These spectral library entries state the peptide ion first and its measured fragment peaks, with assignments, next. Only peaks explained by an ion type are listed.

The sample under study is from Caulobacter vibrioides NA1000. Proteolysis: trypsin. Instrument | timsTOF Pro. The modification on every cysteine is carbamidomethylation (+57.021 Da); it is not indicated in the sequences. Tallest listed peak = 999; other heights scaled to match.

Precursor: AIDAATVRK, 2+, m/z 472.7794
300.155 = 68 "b3"
402.285 = 132 "y3"
503.329 = 114 "y4"
574.366 = 231 "y5"
645.401 = 244 "y6"
760.431 = 999 "y7"
873.523 = 50 "y8"
Confidence: 99%

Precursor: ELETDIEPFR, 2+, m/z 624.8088
215.140 = 95 "a2"
243.134 = 45 "b2"
330.168 = 50 "TDI internal"
344.181 = 60 "a3"
346.123 = 55 "ETD internal"
372.181 = 77 "b3"
419.240 = 699 "y3"
430.219 = 47 "y7-H2O²⁺"
473.229 = 97 "b4"
548.284 = 738 "y4"
551.283 = 54 "y9-H2O²⁺"
560.286 = 46 "y9²⁺"
570.241 = 178 "b5-H2O"
588.242 = 46 "b5"
615.803 = 315 "precursor-H2O²⁺"
661.365 = 641 "y5"
683.316 = 76 "b6-H2O"
776.399 = 314 "y6"
830.362 = 49 "b7"
859.423 = 70 "y7-H2O"
877.444 = 999 "y7"
988.468 = 142 "y8-H2O"
1006.481 = 749 "y8"
1074.482 = 50 "b9"
Confidence: 99%

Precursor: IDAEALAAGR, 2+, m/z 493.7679
300.157 = 125 "b3"
303.176 = 78 "y3"
316.112 = 92 "DAE internal"
357.192 = 40 "y4-NH3"
370.707 = 25 "y8-H2O²⁺"
374.215 = 553 "y4"
387.151 = 60 "DAEA internal"
429.195 = 89 "b4"
470.271 = 38 "y5-NH3"
482.226 = 34 "b5-H2O"
484.770 = 28 "precursor-H2O²⁺"
487.299 = 782 "y5"
500.234 = 161 "b5"
558.336 = 852 "y6"
613.315 = 53 "b6"
669.370 = 155 "y7-H2O"
687.381 = 393 "y7"
740.410 = 76 "y8-H2O"
758.412 = 999 "y8"
856.413 = 66 "y9-NH3"
873.445 = 521 "y9"
Confidence: 99%